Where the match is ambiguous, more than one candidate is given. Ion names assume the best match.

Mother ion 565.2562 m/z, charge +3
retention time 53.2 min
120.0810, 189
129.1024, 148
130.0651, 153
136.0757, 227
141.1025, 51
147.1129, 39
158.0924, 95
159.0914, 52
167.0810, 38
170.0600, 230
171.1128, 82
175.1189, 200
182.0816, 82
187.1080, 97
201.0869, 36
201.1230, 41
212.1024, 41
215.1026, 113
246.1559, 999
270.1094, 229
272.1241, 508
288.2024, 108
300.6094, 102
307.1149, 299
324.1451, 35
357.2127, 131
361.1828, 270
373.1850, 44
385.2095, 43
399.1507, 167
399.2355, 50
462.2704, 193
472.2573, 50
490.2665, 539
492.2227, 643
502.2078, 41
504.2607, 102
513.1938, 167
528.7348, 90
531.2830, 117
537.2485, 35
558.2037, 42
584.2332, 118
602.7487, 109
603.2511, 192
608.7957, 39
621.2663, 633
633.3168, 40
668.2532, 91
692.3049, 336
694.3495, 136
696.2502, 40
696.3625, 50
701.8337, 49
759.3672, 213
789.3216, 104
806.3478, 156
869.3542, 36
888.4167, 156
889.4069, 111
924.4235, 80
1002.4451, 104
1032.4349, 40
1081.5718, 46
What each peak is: y1+ +R (175.12); y2+ +A (246.16); y3+ +D (361.18); y4+ +M (492.22); y5+ +E (621.27); y6+ +A (692.30); y7+ +N (806.35); y11++ (602.75); b4+ (490.27); b7+ +PGD (759.37); b8+ +E (888.42); b9+ +N (1002.45); b10++ +A (537.25); y1-NH3+ (158.09); y5-H2O+ (603.25); y7-NH3+ (789.32); b3-H2O+ (373.19); b4-H2O+ (472.26); b10-NH3++ (528.73); a4+ (462.27); DV-CO internal (187.11); AE internal (201.09); DV internal (215.10); PGD internal (270.11); PGDE internal (399.15); PGDEN internal (513.19); PGDENA internal (584.23); Imm-F (120.08)
Leading candidate: KFDVPGDENAEMDAR
Confidence in the match: 99%
Modifications: none
Chemical formula: C70H108N20O27S
Mass error: +3.2 ppm
Cleavages seen: 9 of 14
Protein: Ras GTPase-activating-like protein IQGAP1 (IQGAP1, P46940)
Protein positions: 1368-1382
Species: Homo sapiens
Residues the ladder does not order: K1-V4, P5-D7

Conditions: The sample derives from Homo sapiens. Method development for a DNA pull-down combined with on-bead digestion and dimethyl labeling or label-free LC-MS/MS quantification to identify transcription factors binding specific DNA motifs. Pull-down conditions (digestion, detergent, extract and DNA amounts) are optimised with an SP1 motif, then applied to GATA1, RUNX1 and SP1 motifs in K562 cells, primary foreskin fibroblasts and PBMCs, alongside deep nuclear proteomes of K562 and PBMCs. The sample: material: peripheral blood mononuclear cell nuclear extract; treatment: none (nuclear proteome); extract: nuclear extract, FASP digest; method: label-free, SAX fractionation; fraction: SAX pH 4. Ion dissociation was performed by HCD.